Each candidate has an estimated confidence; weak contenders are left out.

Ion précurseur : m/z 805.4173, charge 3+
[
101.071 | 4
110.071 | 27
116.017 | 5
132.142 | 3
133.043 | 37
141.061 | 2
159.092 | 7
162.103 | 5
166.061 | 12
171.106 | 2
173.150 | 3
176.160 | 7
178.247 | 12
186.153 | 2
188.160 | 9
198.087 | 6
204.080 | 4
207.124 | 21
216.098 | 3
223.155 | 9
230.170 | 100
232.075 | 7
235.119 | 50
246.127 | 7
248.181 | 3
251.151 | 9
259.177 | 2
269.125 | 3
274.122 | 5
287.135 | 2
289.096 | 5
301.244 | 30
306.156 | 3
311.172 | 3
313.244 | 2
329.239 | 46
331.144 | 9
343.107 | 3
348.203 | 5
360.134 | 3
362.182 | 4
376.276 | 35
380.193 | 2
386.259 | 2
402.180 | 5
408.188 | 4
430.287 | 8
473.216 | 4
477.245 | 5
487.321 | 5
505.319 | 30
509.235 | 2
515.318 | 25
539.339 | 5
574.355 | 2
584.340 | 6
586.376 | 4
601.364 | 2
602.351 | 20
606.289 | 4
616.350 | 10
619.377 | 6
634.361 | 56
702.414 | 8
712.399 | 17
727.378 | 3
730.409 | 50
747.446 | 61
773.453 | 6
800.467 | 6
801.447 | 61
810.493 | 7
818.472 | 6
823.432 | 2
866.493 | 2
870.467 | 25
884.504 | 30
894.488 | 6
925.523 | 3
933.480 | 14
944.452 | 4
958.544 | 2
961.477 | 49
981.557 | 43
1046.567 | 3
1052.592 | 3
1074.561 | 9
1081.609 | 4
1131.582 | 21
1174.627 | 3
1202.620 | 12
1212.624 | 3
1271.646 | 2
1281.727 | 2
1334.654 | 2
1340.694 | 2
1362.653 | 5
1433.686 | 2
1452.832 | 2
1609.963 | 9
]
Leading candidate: [+229.1629]-VWSQAC[+57.0215]LGAC[+57.0215]APHLEEK[+229.1629]
Est. probability: 0.99
Mods: a TMT 6/10/11-plex tag on the N-terminus, carbamidomethylation on C6, carbamidomethylation on C10 and a TMT 6/10/11-plex tag on K17
Theoretical neutral mass: 2413.2288 Da
Error: +0.5 ppm
Intensity explained: 85%
Backbone bonds with an ion: 16 of 16
Protein match: Xylulose kinase (XYLB, O75191)
Order not shown by the fragments: none
What each peak is: immonium Q (101.071), immonium H (110.071), immonium C(cam) (133.043), immonium W (159.092), int. SQ-H2O (198.087), int. AC[+57.0215]-CO (204.080), int. PH-CO (207.124), int. SQ (216.098), int. HL-CO (223.155), cleaved tag (230.170), int. AC[+57.0215] (232.075), int. PH (235.119), int. C[+57.0215]L-CO (246.127), int. HL (251.151), int. SQA-H2O (269.125), int. C[+57.0215]L (274.122), int. SQA (287.135), int. GAC[+57.0215] (289.096), a1 (301.244), int. APH (306.156), b1 (329.239), int. C[+57.0215]LG (331.144), int. PHL (348.203), int. QAC[+57.0215] (360.134), int. HLE-H2O (362.182), y1 (376.276), int. HLE (380.193), int. WSQ (402.180), int. WSQA (473.216), int. PHLE (477.245), a2 (487.321), y2 (505.319), int. HLEE (509.235), b2 (515.318), a3 (574.355), b3-H2O (584.340), b3 (602.351), int. PHLEE (606.289), y3-H2O (616.350), y3 (634.361), a4 (702.414), b4-H2O (712.399), b4 (730.409), y4 (747.446), a5 (773.453), b5 (801.447), y5-H2O (866.493), y5 (884.504), a6 (933.480), b6-NH3 (944.452), b6 (961.477), y6 (981.557), a7 (1046.567), y7 (1052.592), b7 (1074.561), b8 (1131.582), a9 (1174.627), b9 (1202.620), y8 (1212.624), a10 (1334.654), y10 (1340.694), b10 (1362.653), b11 (1433.686)

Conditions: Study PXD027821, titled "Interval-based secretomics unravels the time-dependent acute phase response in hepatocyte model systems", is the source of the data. Sample source (organism): Homo sapiens. The protein sample was treated with trypsin for digestion. Instrument: Q Exactive.